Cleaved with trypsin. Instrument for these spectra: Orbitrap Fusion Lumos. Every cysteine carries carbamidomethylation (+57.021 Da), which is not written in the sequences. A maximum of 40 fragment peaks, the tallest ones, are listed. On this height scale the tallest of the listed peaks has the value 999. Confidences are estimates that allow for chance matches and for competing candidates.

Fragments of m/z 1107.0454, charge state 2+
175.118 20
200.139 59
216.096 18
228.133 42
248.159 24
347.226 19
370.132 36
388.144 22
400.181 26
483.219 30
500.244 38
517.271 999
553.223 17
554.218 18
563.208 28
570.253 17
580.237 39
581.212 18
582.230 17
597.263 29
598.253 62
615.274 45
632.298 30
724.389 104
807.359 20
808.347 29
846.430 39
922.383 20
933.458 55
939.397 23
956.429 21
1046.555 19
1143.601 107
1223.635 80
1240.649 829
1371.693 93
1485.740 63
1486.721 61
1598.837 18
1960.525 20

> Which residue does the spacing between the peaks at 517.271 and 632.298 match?
A gap of 115.027 fits aspartate (D), residue mass 115.027.

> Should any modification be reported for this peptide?
Nope.

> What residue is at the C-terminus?
Arginine, symbol R.

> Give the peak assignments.
y1 +R (175.118), y5 (517.271), y6 +D (632.298), y8 +TI (846.430), y9 +S (933.458), y10 +L (1046.555), y11 +P (1143.601), y12 +P (1240.649), y13 +M (1371.693), y14 +N (1485.740), y15 +I (1598.837), b2 +NL (228.133), b4 +GD (400.181), b6 +NT (615.274), y5-NH3 (500.244), y12-NH3 (1223.635), b6-H2O (597.263), b6-NH3 (598.253), b9-NH3 (956.429), a2 (200.139), int NT (216.096), int GDNT (388.144)

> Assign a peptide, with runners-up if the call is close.
NLGDNTINMPPLSTIDPSGTR
Conf.: firm
Also possible: none in contention

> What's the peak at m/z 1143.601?
m/z 1143.601 corresponds to y11, i.e. the last 11 residues (PLSTIDPSGTR), charge 1+.

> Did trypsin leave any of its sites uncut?
It has none.

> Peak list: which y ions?
y1, y5, y6, y8, y9, y10, y11, y12, y13, y14 and y15.

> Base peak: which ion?
What appears at m/z 517.271 is y5, namely the last 5 residues (PSGTR), charge 1+.